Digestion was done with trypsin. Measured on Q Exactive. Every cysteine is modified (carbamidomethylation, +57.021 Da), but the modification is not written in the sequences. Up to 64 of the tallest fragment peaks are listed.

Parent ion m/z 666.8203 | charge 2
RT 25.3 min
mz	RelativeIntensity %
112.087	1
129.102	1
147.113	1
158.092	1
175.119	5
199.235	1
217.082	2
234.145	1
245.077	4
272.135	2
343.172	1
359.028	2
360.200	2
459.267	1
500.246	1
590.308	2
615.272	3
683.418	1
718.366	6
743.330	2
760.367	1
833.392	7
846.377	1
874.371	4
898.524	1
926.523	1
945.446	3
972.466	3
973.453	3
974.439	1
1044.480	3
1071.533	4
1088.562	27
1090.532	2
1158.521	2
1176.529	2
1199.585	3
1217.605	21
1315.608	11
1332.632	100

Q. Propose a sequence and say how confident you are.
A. DEVRDQMVANR
Reliability: 99%

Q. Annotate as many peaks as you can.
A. 112.087 [Imm-R-NH3], 158.092 [y1-NH3], 175.119 [y1], 217.082 [a2], 245.077 [b2], 272.135 [y2-NH3], 343.172 [y3-NH3], 360.200 [y3], 459.267 [y4], 500.246 [b4], 590.308 [y5], 615.272 [b5], 718.366 [y6], 743.330 [b6], 833.392 [y7], 846.377 [a7], 874.371 [b7], 972.466 [y8-NH3], 1044.480 [b9], 1071.533 [y9-NH3], 1088.562 [y9], 1158.521 [b10], 1199.585 [y10-H2O], 1217.605 [y10], 1332.632 [p]

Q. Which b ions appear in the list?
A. b2, b4, b5, b6, b7, b9 and b10.

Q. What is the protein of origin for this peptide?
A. Uncharacterized protein (FUT82_09835, A0A0B7GVI6, Treponema phagedenis), residues 90 to 100.